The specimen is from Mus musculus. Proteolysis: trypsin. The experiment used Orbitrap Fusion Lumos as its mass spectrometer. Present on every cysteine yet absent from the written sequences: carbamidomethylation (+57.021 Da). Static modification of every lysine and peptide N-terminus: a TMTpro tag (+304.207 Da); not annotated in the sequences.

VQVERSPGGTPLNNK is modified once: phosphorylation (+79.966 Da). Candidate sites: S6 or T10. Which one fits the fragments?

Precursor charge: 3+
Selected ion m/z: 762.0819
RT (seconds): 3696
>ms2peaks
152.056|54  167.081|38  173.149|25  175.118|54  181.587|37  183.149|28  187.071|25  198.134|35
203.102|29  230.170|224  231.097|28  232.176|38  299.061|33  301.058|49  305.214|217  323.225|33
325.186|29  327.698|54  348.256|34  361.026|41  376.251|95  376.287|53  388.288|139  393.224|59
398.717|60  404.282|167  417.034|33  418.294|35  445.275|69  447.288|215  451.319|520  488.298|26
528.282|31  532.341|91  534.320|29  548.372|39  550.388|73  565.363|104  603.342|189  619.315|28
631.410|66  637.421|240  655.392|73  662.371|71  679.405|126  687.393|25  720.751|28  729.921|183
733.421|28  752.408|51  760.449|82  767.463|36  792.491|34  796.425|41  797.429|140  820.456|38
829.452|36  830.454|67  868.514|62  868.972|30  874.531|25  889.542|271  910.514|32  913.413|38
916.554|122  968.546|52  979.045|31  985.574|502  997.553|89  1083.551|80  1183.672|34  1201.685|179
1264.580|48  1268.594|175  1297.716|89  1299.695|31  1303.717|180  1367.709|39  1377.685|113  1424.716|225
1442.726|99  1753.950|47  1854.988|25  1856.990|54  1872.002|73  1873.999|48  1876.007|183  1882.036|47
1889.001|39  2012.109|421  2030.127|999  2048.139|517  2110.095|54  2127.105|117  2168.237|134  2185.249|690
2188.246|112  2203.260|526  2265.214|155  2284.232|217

So it is S6: VQVERS[Phospho]PGGTPLNNK. b8++ at 619.315, b6 at 1083.551 and y9 at 1201.685 can be matched with the modification on S6, but not with it on T10.

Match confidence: 99%
Fragment matches: cleaved tag (305.214), int. PLN (325.186), a1 (376.287), b1 (404.282), y5++ (445.275), y1 (451.319), b2 (532.341), y2 (565.363), b8++ (619.315), b3 (631.410), y3 (679.405), b4 (760.449), y4 (792.491), y5 (889.542), b5 (916.554), b6-H3PO4 (985.574), b6 (1083.551), y9-H2O (1183.672), y9 (1201.685), b10-H3PO4 (1297.716), b10-H2O (1377.685), parent (2284.232)